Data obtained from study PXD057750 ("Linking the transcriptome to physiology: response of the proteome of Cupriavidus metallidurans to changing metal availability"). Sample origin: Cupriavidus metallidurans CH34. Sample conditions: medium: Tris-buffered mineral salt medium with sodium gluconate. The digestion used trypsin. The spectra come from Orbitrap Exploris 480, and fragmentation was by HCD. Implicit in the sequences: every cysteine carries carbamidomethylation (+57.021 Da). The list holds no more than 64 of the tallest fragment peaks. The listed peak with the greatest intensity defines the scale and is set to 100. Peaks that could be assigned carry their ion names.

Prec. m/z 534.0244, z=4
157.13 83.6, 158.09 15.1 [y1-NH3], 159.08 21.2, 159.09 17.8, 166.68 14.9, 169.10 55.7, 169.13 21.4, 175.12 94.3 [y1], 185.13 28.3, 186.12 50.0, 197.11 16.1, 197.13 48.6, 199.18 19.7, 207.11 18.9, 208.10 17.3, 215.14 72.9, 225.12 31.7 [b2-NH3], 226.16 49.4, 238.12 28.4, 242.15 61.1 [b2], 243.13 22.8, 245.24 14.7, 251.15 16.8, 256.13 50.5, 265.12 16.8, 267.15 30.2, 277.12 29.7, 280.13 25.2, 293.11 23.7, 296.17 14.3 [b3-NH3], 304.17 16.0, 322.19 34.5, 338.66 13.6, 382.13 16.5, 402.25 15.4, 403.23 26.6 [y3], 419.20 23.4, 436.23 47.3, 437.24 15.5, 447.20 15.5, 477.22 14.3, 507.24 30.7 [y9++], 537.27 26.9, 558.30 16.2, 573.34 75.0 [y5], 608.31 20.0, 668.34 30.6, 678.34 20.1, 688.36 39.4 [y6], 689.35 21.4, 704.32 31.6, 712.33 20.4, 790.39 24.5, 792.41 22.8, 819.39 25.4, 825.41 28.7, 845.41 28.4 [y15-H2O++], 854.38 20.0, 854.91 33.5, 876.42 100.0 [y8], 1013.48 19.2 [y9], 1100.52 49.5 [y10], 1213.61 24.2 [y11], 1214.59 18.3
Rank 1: LQAIEDHLISHGMDGLLDR (0.99)
Elemental formula: C91H149N27O30S
Precursor mass error: +0.0 ppm
Backbone bonds with an ion: 9 of 18
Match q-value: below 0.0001
Precursor neutral mass: 2132.068 Da
Order not shown by the fragments: L1-Q2, A3-L8, G12-M13, G15-L16, L17-D18